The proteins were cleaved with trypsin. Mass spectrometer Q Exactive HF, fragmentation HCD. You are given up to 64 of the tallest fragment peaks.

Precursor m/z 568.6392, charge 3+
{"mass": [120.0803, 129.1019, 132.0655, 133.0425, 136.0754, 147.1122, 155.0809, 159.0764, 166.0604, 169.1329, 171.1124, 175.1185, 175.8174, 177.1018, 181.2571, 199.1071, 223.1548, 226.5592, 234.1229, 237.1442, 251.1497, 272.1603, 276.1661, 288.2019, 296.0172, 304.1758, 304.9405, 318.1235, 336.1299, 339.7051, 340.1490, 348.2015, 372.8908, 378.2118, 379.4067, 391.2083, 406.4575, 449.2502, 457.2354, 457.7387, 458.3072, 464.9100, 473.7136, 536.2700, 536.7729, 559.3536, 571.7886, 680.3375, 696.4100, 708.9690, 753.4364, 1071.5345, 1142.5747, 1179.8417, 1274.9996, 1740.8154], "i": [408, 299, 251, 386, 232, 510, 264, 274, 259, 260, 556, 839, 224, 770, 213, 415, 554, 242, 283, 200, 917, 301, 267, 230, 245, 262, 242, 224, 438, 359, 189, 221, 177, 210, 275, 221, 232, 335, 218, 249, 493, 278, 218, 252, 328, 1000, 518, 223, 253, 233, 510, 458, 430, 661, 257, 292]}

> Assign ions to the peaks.
133.04 = imm. C(cam) | 171.11 = a2 | 175.12 = y1 | 199.11 = b2 | 272.16 = int LAS | 288.20 = y2 | 339.71 = y6-H2O^2+ | 348.20 = int PIH | 449.25 = b4 | 457.24 = y8^2+ | 457.74 = y8^2+ iso1 | 458.31 = y4 | 464.91 = y13^3+ | 536.27 = y10^2+ | 536.77 = y10^2+ iso1 | 559.35 = y5 | 571.79 = y11^2+ | 696.41 = y6 | 753.44 = y7 | 1071.53 = y10 | 1142.57 = y11

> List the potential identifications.
TPIHLASAC[+57.0215]GHTAVLR [0.99]